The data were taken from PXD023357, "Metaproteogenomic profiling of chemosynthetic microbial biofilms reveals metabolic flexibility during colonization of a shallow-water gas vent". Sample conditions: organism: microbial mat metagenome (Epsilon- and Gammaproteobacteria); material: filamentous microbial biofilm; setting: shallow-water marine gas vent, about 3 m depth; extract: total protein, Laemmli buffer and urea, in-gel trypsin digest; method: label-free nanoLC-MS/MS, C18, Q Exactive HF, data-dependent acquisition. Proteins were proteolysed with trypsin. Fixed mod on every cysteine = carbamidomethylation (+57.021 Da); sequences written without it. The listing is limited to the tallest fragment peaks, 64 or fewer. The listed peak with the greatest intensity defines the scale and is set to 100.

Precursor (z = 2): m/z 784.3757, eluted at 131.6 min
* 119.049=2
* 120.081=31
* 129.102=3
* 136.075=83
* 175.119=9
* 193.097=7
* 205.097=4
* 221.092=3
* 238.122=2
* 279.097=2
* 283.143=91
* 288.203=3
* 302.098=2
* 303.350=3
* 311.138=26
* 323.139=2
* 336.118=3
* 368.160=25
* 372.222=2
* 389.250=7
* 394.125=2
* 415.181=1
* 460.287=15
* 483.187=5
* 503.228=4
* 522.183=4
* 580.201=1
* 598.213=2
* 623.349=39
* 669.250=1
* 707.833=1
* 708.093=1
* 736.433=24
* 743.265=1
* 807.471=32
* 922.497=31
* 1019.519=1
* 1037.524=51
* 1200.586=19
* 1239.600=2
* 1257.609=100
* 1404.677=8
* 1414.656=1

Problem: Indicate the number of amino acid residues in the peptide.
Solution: The peptide is 13 residues long.

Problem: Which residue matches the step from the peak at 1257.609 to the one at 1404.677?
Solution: A residue mass of 147.068, that of phenylalanine (F), matches the observed gap of 147.068.

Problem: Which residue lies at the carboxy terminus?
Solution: R (arginine).

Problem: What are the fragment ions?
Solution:
- y1, 175.119
- y2, 288.203
- y3, 389.250
- y4, 460.287
- y5, 623.349
- y6, 736.433
- y7, 807.471
- y8, 922.497
- y9, 1037.524
- y10, 1200.586
- y11, 1257.609
- y12, 1404.677
- b2, 311.138
- b3, 368.160
- y3-NH3, 372.222
- y9-H2O, 1019.519
- y11-H2O, 1239.600
- b6-H2O, 743.265
- a2, 283.143
- int GY-CO, 193.097
- int FG, 205.097
- int GY, 221.092
- int YD, 279.097
- int DDA, 302.098
- int GYD, 336.118
- int YDD, 394.125
- int DDAI, 415.181
- int FGYD, 483.187
- Imm-F, 120.081
- Imm-Y, 136.075

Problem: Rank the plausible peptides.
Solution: YFGYDDAIYATLR - 99%

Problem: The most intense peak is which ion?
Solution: m/z 1257.609 represents y11, namely the last 11 residues (GYDDAIYATLR), charge 1+.